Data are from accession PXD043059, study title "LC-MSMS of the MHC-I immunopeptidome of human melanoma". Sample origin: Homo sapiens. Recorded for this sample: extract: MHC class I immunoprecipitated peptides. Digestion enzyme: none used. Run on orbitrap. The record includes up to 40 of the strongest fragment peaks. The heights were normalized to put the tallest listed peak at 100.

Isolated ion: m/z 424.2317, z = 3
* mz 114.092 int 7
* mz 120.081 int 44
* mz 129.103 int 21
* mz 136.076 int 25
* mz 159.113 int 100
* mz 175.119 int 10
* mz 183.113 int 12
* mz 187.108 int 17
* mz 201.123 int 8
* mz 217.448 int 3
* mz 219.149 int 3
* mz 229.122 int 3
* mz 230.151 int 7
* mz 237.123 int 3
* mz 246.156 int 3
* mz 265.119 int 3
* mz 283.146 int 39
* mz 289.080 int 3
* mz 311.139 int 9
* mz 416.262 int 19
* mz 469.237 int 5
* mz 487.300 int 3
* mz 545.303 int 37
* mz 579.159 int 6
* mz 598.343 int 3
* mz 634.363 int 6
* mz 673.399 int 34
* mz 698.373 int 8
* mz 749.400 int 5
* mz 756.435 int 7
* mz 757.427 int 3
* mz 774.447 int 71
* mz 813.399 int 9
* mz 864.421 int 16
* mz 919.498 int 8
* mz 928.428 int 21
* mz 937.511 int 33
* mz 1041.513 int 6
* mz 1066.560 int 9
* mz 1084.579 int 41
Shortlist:
  SVFYTKEGIAR (firm, 99%)
Precursor error: +1.2 ppm
Intensity explained: 78%
Organism: Homo sapiens
Order not shown by the fragments: S1-V2, G8-I9
Annotated peaks: 120.081 immonium F; 136.076 immonium Y; 159.113 a2; 175.119 y1; 187.108 b2; 230.151 int. TK; 237.123 int. YT-CO; 246.156 y2; 265.119 int. YT; 283.146 int. FY-CO; 311.139 int. FY; 416.262 y4; 545.303 y5; 673.399 y6; 756.435 y7-H2O; 757.427 y7-NH3; 774.447 y7; 919.498 y8-H2O; 937.511 y8; 1066.560 y9-H2O; 1084.579 y9